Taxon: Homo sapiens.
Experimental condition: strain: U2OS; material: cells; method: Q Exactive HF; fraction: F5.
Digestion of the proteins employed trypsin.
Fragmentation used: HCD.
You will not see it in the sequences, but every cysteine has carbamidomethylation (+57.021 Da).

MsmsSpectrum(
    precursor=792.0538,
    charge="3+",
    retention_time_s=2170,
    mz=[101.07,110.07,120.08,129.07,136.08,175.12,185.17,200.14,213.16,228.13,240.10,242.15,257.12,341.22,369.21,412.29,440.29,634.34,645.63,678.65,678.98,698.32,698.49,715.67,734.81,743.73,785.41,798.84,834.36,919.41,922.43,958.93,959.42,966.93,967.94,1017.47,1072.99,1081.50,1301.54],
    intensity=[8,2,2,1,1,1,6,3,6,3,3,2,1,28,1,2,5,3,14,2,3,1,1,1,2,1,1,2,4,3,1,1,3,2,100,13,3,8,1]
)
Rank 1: VLQVPGLAQGGCCREDAMVASR 90%
Elemental formula: C96H164N32O32S3
Monoisotopic mass: 2373.1352 Da
Protein match: Zinc finger protein with KRAB and SCAN domains 4 (ZKSCAN4, Q969J2)
Location: 191-212
Species: Homo sapiens
Measured neutral mass: 2373.140 Da
Explained peaks:
Q immonium	101.07
y1	175.12
a2	185.17
QV-CO internal	200.14
b2	213.16
QV internal	228.13
LQ internal	242.15
AQG internal	257.12
b3	341.22
a4	412.29
b4	440.29
y6	634.34
y19³⁺	678.65
y19³⁺ isotope	678.98
y13²⁺	734.81
y14²⁺	798.84
y15²⁺	834.36
y17²⁺	919.41
y18-H2O²⁺	958.93
y18-NH3²⁺	959.42
y18²⁺	967.94
y19²⁺	1017.47
y20-NH3²⁺	1072.99
y20²⁺	1081.50